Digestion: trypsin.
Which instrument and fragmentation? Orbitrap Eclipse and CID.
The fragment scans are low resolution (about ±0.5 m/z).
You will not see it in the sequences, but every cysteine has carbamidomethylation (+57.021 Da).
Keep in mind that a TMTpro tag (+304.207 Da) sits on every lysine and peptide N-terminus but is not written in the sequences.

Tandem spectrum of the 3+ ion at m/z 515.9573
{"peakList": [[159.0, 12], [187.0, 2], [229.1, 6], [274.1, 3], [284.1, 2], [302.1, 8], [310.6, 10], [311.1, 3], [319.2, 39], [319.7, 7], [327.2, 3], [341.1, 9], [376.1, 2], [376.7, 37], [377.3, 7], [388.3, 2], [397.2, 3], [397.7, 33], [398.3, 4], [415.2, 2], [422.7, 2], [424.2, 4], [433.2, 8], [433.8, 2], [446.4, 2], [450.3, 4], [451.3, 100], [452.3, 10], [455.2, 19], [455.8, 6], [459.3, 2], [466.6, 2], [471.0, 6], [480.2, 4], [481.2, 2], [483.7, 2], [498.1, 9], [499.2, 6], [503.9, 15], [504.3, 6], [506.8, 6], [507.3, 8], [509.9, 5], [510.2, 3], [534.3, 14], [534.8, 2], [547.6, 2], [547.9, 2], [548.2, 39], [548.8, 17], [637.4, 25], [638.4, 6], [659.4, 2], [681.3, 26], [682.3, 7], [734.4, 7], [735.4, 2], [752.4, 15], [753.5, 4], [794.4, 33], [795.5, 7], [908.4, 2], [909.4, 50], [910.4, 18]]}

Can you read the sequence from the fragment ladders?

Precursor at m/z 515.9573 and 3+, hence neutral mass 1544.850 Da.

Starting from water plus a proton (19.018), the y series reads from the C-terminus:
y1 451.3: +432.3 = K(+304.21)
y2 637.4: +186.1 = W
y3 752.4: +115.0 = D
From the final y ion to the whole peptide (MH+): 793.5 = a gap that fits G + K(+304.21), after taking off the terminal +304.21 (order open)

The b-ion series, read from the N-terminus, with a start of 1.007 (one proton):
b2 534.3: +533.3 = a gap that fits D + N, or Q + T, after taking off the terminal +304.21 (order open)
b3 681.3: +147.0 = F
b4 794.4: +113.1 = L/I
b5 909.4: +115.0 = D
Taking water and the last b ion from MH+ leaves 618.4 = a gap that fits K(+304.21) + W (order open)

These singly charged ions give only part of the sequence: {533.3}FLDWK. Mass does not tell L from I, so L stands for either.

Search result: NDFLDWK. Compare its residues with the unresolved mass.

533.3 Da is [+304.2071]-ND, whose residues add up to 533.277.
Its calculated mass is 1544.848 Da, and the precursor gives 1544.850.

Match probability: 99%
Fragment assignments: 159.0 is immonium W, 319.2 is y2++, 341.1 is b3++, 376.7 is y3++, 397.7 is b4++, 433.2 is y4++ or y1-H2O, 451.3 is y1, 452.3 is y1 isotope, 455.2 is b5++, 506.8 is y5++, 534.3 is b2, 548.2 is b6++, 637.4 is y2, 638.4 is y2 isotope, 681.3 is b3, 682.3 is b3 isotope, 734.4 is y3-H2O, 735.4 is y3-H2O isotope, 752.4 is y3, 753.5 is y3 isotope, 794.4 is b4, 795.5 is b4 isotope, 909.4 is b5, 910.4 is b5 isotope